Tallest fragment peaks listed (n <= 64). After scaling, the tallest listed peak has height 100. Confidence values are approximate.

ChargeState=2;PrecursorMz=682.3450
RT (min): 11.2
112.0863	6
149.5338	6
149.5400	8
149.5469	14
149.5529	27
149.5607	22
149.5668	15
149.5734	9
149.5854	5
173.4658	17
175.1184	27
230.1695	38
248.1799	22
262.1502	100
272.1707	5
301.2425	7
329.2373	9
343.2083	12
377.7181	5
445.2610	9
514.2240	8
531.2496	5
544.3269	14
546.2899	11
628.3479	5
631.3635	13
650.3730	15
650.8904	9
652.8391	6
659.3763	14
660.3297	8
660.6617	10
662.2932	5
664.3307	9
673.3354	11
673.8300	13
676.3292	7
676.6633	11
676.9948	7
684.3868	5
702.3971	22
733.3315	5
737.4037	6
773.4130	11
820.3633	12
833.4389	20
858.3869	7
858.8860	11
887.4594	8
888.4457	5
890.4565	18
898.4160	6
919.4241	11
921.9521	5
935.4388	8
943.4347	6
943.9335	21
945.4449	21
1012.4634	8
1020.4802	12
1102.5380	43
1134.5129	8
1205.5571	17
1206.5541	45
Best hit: (tmt)-NTVSAMGPDSR (secure)
PTMs: a TMT 6/10/11-plex tag on the N-terminus | Chemical formula: C52[13C]4H95N16[15N]O20S | Precursor mass error: -0.7 ppm | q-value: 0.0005 | Source protein: O-methyltransferase-like protein (CTHT_0039970, G0S8Q5) | Taxon: Chaetomium thermophilum | Measured neutral mass: 1362.675 Da
Peaks accounted for:
175.1184,y1 +R
262.1502,y2 +S
531.2496,y5 +GPD
662.2932,y6 +M
733.3315,y7 +A
820.3633,y8 +S
919.4241,y9 +V
1020.4802,y10 +T
445.2610,b2 +(tmt)-NT
544.3269,b3 +V
631.3635,b4 +S
702.3971,b5 +A
833.4389,b6 +M
890.4565,b7 +G
1102.5380,b9 +PD
514.2240,y5-NH3
684.3868,b5-H2O
673.3354,p-H2O^2+
673.8300,p-NH3^2+
112.0863,imm. R-NH3
230.1695,intact tag

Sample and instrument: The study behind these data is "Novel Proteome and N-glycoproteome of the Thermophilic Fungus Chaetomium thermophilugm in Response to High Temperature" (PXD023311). Sample species: Thermochaetoides thermophila. The sample: strain: CGMCC 3.17990; material: mycelium; medium: CCM medium; time: 3 days growth; temperature: 30, 50 and 55 °C mixed in one TMT set; fraction: 16. The proteins underwent trypsin digestion. Instrument: Q Exactive Plus; fragmentation: HCD.